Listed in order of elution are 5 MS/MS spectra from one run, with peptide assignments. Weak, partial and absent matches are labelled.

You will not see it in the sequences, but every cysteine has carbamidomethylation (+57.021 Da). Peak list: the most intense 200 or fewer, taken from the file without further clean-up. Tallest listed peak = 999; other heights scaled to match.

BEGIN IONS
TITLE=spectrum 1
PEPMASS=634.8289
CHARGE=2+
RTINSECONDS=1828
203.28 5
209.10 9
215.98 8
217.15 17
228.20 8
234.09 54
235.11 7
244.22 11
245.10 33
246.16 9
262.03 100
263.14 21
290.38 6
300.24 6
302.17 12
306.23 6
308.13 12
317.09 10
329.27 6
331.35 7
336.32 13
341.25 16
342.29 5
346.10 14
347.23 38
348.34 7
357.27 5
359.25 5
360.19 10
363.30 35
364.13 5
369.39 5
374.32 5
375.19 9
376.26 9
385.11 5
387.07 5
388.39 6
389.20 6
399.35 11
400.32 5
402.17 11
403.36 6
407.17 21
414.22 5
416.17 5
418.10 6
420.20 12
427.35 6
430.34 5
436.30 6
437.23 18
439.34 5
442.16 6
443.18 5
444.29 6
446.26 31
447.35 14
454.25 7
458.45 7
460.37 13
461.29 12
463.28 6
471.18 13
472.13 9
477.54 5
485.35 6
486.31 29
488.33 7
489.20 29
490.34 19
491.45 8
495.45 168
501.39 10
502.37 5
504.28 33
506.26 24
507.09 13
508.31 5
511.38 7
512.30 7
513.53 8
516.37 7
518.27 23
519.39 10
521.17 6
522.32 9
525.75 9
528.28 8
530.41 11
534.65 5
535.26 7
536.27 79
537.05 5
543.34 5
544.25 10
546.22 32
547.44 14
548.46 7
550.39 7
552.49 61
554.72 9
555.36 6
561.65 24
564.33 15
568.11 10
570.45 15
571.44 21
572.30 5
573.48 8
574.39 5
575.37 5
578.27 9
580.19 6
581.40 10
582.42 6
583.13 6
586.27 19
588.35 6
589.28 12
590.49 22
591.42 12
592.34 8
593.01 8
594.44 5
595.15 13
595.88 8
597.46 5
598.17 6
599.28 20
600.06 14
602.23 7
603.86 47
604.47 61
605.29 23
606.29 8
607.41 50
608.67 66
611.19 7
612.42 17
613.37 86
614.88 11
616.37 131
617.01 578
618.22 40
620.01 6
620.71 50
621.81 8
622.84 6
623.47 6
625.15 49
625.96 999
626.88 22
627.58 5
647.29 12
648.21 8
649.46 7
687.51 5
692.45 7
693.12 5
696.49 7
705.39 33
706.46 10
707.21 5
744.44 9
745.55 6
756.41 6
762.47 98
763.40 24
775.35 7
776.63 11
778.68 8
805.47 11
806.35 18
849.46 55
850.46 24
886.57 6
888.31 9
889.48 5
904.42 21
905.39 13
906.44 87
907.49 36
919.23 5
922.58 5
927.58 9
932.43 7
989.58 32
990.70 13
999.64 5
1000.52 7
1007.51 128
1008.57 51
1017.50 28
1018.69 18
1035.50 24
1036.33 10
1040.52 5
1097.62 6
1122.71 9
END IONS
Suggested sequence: FNTGSGTASVISK
Est. probability: 99%
Identified fragments: b2-NH3 at 245.10, b2 at 262.03, y3 at 347.23, b3 at 363.30, b3 isotope at 364.13, y4 at 446.26, b5-H2O at 489.20, y11-H2O 2+ at 495.45, y11 2+ at 504.28, a6 at 536.27, b6-H2O at 546.22, y6 at 604.47, y6 isotope at 605.29, p-H2O 2+ at 625.96, y7 at 705.39, y7 isotope at 706.46, y8 at 762.47, y8 isotope at 763.40, y9 at 849.46, y9 isotope at 850.46, b10-H2O at 904.42, b10-H2O isotope at 905.39, y10 at 906.44, y10 isotope at 907.49, y11-H2O at 989.58, y11-H2O isotope at 990.70, y11 at 1007.51, y11 isotope at 1008.57, b11-H2O at 1017.50, b11-H2O isotope at 1018.69, b11 at 1035.50, b11 isotope at 1036.33

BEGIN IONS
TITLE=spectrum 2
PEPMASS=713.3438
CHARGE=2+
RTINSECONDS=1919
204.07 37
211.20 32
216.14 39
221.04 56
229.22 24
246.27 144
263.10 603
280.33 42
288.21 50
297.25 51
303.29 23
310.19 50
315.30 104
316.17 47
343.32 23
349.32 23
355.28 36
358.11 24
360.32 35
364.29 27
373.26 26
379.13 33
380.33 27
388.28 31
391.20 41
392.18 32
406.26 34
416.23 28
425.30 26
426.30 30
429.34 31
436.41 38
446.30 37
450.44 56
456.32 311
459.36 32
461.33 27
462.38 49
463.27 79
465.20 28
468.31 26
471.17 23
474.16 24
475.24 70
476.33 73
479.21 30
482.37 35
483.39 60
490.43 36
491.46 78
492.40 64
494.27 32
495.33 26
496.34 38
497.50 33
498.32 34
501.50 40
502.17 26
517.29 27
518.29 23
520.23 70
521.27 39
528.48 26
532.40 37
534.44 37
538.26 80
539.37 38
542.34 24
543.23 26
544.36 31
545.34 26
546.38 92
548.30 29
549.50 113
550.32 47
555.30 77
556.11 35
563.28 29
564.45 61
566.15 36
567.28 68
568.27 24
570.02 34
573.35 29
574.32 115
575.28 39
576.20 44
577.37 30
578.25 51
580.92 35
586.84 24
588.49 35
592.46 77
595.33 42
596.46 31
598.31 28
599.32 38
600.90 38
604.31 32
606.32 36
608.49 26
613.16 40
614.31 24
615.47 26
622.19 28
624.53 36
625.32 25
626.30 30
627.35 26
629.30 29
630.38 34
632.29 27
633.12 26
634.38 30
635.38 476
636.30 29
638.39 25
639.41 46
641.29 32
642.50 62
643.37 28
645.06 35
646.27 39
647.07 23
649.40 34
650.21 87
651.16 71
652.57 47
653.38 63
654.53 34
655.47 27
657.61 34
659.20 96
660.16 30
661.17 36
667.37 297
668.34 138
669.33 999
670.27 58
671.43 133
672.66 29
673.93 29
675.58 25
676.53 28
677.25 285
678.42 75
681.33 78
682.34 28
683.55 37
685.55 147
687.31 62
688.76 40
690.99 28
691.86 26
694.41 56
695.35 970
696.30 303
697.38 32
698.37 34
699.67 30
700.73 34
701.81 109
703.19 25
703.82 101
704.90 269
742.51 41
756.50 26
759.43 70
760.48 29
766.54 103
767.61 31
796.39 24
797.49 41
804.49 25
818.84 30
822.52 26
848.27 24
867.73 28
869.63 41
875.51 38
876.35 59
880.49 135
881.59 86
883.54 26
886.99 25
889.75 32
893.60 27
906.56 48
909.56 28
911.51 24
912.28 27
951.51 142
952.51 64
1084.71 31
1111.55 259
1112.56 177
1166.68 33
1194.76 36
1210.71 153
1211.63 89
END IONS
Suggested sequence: SKVCANVFCGAGR
Est. probability: 99%
Identified fragments: b3-H2O at 297.25, y3 at 303.29, b3 at 315.30, y4 at 360.32, y5 at 520.23, b5 at 546.38, y6 at 667.37, y6 isotope at 668.34, b7 at 759.43, b7 isotope at 760.48, y7 at 766.54, y7 isotope at 767.61, y8 at 880.49, y8 isotope at 881.59, b8 at 906.56, y9 at 951.51, y9 isotope at 952.51, y10 at 1111.55, y10 isotope at 1112.56, y11 at 1210.71, y11 isotope at 1211.63

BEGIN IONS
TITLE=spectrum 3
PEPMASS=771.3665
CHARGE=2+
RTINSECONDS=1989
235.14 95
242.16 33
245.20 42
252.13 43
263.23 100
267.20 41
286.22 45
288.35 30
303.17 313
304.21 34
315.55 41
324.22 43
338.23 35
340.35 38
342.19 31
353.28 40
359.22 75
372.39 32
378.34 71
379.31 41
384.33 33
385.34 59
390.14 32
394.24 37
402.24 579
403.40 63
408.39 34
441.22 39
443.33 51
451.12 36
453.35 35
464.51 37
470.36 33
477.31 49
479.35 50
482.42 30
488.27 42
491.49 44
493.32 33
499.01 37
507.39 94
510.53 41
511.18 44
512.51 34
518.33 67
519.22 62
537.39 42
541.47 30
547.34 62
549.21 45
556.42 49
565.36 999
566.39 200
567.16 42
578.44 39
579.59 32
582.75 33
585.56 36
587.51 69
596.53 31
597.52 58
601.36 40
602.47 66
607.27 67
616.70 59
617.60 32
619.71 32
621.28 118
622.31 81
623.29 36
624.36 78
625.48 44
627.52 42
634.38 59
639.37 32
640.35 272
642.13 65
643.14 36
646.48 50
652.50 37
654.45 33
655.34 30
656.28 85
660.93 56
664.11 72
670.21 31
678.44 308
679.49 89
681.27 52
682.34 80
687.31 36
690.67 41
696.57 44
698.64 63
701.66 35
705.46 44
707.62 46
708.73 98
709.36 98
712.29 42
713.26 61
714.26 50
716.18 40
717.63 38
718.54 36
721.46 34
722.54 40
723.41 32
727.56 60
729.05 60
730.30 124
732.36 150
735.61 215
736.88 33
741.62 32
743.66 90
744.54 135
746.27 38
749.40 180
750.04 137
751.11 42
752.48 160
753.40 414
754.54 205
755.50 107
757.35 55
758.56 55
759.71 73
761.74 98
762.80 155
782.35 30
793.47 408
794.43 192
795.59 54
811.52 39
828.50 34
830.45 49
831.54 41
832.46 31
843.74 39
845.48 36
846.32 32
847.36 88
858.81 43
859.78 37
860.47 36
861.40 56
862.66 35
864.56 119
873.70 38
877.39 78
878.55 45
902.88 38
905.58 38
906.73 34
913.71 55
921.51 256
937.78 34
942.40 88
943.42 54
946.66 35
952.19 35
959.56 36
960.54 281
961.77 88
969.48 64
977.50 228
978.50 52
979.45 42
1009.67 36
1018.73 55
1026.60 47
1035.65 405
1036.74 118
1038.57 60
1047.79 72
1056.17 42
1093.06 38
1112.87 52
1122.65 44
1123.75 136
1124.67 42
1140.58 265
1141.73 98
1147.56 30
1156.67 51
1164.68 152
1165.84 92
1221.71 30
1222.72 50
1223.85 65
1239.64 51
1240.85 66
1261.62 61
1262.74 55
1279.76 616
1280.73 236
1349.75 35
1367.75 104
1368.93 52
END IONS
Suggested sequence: unassigned

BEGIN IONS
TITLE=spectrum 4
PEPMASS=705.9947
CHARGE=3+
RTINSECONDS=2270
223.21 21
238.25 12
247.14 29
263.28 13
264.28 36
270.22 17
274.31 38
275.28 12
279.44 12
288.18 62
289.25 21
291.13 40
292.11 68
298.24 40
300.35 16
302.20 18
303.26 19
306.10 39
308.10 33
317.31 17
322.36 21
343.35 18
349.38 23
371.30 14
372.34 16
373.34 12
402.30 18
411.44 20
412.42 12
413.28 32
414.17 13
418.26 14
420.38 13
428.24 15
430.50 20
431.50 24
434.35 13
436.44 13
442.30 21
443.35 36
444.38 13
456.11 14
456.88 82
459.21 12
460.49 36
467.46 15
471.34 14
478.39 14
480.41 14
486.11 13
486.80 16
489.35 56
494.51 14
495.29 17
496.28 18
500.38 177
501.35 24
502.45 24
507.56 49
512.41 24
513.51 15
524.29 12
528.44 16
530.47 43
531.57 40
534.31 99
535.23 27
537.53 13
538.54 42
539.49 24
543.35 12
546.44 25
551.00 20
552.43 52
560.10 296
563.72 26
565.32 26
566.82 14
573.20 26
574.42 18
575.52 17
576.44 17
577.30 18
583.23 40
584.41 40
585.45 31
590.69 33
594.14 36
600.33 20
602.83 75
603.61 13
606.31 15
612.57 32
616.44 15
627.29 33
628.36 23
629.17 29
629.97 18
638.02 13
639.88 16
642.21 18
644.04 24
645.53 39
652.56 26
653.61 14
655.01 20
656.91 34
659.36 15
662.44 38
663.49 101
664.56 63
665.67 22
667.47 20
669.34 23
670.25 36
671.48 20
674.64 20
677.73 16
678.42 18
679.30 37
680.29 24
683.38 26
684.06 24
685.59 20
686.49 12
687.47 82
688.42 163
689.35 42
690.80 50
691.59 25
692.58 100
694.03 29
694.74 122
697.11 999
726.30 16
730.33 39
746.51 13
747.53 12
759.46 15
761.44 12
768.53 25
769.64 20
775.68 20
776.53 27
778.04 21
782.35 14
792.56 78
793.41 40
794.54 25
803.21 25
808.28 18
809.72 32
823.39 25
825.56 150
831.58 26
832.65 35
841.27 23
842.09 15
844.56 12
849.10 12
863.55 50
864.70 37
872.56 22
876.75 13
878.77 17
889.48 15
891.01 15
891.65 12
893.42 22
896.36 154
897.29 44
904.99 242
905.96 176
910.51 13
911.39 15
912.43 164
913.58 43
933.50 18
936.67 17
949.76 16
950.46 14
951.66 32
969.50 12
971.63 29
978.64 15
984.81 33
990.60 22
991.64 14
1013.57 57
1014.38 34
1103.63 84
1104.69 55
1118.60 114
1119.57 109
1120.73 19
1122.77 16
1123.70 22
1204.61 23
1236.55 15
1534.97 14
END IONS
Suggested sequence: FCGAEKPEAITSQYNNMR
Est. probability: 99%
Identified fragments: y2-H2O at 288.18, b2 at 308.10, y7 2+ at 456.88, y4 at 534.31, y4 isotope at 535.23, b10 2+ at 552.43, b5 at 565.32, b11 2+ at 602.83, y13 2+ at 776.53, y6 at 825.56, y16 2+ at 904.99, y7 at 912.43, y7 isotope at 913.58, b9 at 990.60, b9 isotope at 991.64, y8 at 1013.57, y8 isotope at 1014.38, b10 at 1103.63, b10 isotope at 1104.69, b11 at 1204.61

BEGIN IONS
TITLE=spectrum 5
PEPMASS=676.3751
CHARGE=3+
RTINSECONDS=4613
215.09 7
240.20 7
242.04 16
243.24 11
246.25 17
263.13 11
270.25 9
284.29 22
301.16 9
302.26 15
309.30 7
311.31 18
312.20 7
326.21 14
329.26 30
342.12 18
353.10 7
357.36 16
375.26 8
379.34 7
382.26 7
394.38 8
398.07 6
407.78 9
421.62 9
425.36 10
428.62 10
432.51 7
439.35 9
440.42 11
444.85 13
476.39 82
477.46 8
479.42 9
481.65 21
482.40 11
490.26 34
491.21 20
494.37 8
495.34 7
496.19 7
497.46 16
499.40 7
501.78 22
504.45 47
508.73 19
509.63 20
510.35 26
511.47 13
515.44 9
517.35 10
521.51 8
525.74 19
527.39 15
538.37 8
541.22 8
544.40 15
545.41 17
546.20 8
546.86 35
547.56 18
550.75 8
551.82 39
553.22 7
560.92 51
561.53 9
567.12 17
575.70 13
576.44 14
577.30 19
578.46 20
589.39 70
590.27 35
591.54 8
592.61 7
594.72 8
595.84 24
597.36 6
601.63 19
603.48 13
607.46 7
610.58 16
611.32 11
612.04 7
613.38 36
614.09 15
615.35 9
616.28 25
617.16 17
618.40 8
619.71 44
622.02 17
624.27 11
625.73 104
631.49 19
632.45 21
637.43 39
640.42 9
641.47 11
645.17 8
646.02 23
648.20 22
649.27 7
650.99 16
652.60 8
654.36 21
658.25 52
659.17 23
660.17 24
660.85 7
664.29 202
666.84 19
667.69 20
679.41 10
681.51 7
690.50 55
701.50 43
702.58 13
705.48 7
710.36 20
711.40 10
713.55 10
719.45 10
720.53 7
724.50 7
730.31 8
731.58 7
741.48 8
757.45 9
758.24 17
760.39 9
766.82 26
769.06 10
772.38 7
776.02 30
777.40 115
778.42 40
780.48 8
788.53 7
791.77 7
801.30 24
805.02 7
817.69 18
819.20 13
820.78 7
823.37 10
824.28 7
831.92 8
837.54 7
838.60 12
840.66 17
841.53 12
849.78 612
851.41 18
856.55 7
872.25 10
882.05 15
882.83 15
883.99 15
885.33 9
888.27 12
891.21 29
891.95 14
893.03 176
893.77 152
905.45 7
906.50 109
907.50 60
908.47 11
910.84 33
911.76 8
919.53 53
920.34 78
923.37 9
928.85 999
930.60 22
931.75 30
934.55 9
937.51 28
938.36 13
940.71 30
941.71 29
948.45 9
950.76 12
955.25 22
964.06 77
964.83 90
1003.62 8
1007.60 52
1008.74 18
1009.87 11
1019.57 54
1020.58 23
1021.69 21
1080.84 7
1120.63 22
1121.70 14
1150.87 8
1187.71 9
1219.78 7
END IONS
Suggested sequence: AVGNIIPLQTLWMDNTIK
Est. probability: 90%
Identified fragments: b10 2+ at 504.45, y10 2+ at 625.73, b14 2+ at 777.40, b9 at 906.50, y16 2+ at 928.85, b10 at 1007.60, b10 isotope at 1008.74, b11 at 1120.63, b11 isotope at 1121.70

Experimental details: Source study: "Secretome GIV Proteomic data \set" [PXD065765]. Three biological replicates of infected-cell supernatant were analysed; no uninfected control runs are included. Grouper kidney cells infected with GIV (MOI 0.1, 24 h); supernatant filtered through 0.1 µm, concentrated on 3 kDa centrifugal filters, trypsin digested; label-free LC-MS/MS on LTQ Orbitrap Velos. Experimental condition: organism: Grouper iridovirus; grouper (host cells); strain: grouper kidney (GK) cell line; material: culture supernatant (secretome); treatment: Grouper iridovirus infection; dose: MOI 0.1; time: 24 hours post infection; extract: 0.1 µm filtered, 3 kDa concentrated supernatant proteins. Digestion: trypsin. Spectra from LTQ Orbitrap Velos, fragmentation method CID. Fragments were measured at unit resolution, so match them within 0.5 m/z.